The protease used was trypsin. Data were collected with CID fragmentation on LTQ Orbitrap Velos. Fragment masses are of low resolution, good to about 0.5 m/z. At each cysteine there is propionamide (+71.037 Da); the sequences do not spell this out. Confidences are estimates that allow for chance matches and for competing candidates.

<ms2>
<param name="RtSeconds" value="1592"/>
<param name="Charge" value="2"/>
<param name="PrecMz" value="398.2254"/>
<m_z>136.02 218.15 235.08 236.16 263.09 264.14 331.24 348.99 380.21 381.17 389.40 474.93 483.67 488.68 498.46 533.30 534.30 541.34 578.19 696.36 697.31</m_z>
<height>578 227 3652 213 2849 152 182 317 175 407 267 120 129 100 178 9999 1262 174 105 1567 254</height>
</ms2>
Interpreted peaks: y2 = 218.15 | y3 = 331.24 | y5 = 533.30 | y6 = 696.36 | y6 2+ = 348.99 | b2 = 263.09 | a2 = 235.08 | parent-H2O 2+ = 389.40 | immonium Y = 136.02 | y5 13C = 534.30 | y6 13C = 697.31
Proposed peptide: VYMALAK (secure)
Calculated mass: 794.4360 Da
Error: +0.3 ppm
Bonds covered: 4 of 6
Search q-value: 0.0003